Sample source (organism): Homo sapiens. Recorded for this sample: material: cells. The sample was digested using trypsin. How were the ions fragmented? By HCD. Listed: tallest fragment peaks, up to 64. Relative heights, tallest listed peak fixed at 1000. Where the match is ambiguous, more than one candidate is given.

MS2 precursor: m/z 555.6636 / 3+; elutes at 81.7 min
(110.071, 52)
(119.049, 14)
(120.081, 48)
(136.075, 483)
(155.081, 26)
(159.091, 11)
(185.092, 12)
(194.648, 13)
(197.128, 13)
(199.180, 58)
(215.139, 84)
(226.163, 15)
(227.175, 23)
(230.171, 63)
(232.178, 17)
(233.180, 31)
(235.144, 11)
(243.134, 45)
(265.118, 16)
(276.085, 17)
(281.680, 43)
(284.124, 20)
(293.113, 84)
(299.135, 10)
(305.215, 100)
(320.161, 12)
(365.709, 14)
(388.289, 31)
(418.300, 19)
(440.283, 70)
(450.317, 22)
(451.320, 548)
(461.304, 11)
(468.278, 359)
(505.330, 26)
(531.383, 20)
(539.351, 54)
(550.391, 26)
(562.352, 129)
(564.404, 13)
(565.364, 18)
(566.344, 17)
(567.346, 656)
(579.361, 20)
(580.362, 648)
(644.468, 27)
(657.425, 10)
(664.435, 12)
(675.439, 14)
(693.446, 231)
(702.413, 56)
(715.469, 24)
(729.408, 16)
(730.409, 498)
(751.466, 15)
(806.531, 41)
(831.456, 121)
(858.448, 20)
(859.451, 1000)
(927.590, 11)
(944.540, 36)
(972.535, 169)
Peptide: (tmtpro)-YVYELLEK(tmtpro)
Confidence: 99%
Molecular formula: C67[13C]14H127N11[15N]4O21; Monoisotopic mass: 1663.9682 Da; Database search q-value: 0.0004; Stretches of unproven order: none
Fragment assignments: 451.320 -> y1, 226.163 -> y1++, 580.362 -> y2, 693.446 -> y3, 806.531 -> y4, 468.278 -> b1, 567.346 -> b2, 730.409 -> b3, 859.451 -> b4, 972.535 -> b5, 562.352 -> y2-H2O, 281.680 -> y2-H2O++, 675.439 -> y3-H2O, 440.283 -> a1, 539.351 -> a2, 702.413 -> a3, 831.456 -> a4, 944.540 -> a5, 199.180 -> internal LL-CO, 215.139 -> internal EL-CO, 227.175 -> internal LL, 243.134 -> internal EL, 265.118 -> internal YE-CO, 293.113 -> internal YE, 136.075 -> imm(Y), 305.215 -> intact tag